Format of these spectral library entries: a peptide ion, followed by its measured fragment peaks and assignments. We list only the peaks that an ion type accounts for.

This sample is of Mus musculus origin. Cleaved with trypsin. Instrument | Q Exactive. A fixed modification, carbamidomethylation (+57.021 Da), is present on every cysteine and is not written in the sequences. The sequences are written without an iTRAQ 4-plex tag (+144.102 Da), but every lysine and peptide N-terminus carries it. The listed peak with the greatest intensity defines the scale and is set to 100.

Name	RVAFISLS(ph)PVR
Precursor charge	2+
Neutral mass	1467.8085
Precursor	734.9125
M/Z,Height [%],Ion
112.087,6,imm(R-NH3)
120.081,17,imm(F)
145.109,12,intact tag
158.092,7,y1-NH3
175.119,40,y1
354.213,2,y3-NH3
371.240,21,y3
454.291,10,b3-NH3
601.356,8,b4-NH3
618.386,3,b4
640.375,2,y6-H3PO4
685.923,100,parent-H3PO4++
703.471,2,a5
731.469,6,b5
753.459,6,y7-H3PO4
818.500,6,b6
900.526,2,y8-H3PO4
971.566,6,y9-H3PO4
972.567,7,y9-H3PO4 isotope
1000.602,8,b8-H3PO4
1070.636,12,y10-H3PO4
Certainty: almost certain, 98%

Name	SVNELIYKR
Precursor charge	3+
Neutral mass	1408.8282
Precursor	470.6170
M/Z,Height [%],Ion
102.055,29,imm(E)
112.087,20,imm(R-NH3)
136.076,18,imm(Y)
145.109,26,intact tag
175.119,100,y1
204.145,6,a1
214.119,4,int. VN
226.082,11,int. NE-H2O
232.141,33,b1
244.093,35,int. NE
297.180,4,y3-NH3++
303.215,5,a2
305.693,6,y3++
331.211,19,b2
343.162,5,int. VNE
357.177,11,int. NEL
362.235,15,y4++
417.258,4,a3
418.777,39,y5++
430.290,6,y2-NH3
436.269,5,int. YK
445.253,53,b3
447.317,16,y2
483.299,5,y6++
540.321,29,y7++
546.300,19,a4
574.296,97,b4
589.853,18,y8++
593.354,28,y3-NH3
610.378,55,y3
659.384,4,a5
687.379,33,b5
706.436,12,y4-NH3
723.464,59,y4
800.458,5,b6
836.545,29,y5
965.586,14,y6
1079.631,26,y7
Certainty: almost certain, 99%